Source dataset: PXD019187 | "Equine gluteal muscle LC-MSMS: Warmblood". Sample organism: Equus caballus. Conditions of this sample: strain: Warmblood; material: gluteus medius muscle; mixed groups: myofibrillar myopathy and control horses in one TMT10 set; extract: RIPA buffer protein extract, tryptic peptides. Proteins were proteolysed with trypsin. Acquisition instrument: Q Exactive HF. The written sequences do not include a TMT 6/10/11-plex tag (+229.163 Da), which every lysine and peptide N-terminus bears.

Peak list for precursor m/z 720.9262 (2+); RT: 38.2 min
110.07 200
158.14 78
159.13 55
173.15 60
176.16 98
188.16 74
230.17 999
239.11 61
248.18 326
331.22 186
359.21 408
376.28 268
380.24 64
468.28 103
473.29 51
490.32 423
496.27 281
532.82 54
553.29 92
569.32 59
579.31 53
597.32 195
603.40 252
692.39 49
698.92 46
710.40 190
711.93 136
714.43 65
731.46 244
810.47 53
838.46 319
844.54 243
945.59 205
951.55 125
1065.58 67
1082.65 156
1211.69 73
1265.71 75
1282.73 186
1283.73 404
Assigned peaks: y1 +K 376.28 | y2 +N 490.32 | y3 +I 603.40 | y4 +Q 731.46 | y5 +L 844.54 | y6 +T 945.59 | y7 +H 1082.65 | b1 +E 359.21 | b2 +H 496.27 | b3 +T 597.32 | b4 +L 710.40 | b5 +Q 838.46 | b6 +I 951.55 | b7 +N 1065.58 | y4-NH3 714.43 | y7-H2O 2+ 532.82 | b3-H2O 579.31 | b4-H2O 692.39 | a1 331.22 | a2 468.28 | a3 569.32 | a5 810.47 | parent-H2O 2+ 711.93 | int(HT) 239.11 | Imm-H 110.07 | tag ion 230.17
Peptide candidates:
1. EHTLQINK | very high
Modifications: only the fixed ones | Chemical formula: C58[13C]8H111N15[15N]2O18 | Explained intensity: 76%